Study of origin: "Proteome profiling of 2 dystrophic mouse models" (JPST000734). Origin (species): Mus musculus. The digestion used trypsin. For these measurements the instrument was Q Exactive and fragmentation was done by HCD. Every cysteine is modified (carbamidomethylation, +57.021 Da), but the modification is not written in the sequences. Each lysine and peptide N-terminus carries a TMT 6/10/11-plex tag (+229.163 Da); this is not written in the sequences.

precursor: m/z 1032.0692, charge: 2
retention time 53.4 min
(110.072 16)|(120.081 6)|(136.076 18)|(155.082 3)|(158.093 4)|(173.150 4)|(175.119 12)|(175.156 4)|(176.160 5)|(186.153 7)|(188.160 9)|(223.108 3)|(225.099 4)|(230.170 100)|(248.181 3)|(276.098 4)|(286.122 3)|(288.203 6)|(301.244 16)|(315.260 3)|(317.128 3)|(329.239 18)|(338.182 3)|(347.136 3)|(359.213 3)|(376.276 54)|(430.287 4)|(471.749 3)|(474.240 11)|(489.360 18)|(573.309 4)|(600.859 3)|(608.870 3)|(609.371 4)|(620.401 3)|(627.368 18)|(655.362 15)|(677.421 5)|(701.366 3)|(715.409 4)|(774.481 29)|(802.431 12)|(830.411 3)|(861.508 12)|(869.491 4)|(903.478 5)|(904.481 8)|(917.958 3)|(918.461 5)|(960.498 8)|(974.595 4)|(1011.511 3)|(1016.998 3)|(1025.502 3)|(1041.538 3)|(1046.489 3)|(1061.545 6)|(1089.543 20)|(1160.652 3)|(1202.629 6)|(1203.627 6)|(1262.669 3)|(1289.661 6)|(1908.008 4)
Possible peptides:
1. VTN(-17.03)GAFTGEISPGMIK (moderate, 70%)
Measured neutral mass: 2062.124 Da
Fragment matches: [(120.081, "imm(F)"), (155.082, "internal PG"), (230.170, "intact tag"), (286.122, "internal PGM"), (301.244, "a(1)"), (329.239, "b(1)"), (376.276, "y(1)"), (430.287, "b(2)"), (489.360, "y(2)"), (620.401, "y(3)"), (627.368, "a(5)"), (655.362, "b(5)"), (677.421, "y(4)"), (774.481, "y(5)"), (802.431, "b(6)"), (861.508, "y(6)"), (903.478, "b(7)"), (960.498, "b(8)"), (974.595, "y(7)"), (1061.545, "a(9)"), (1089.543, "b(9)"), (1160.652, "y(9)"), (1202.629, "b(10)"), (1203.627, "b(10) isotope"), (1289.661, "b(11)")]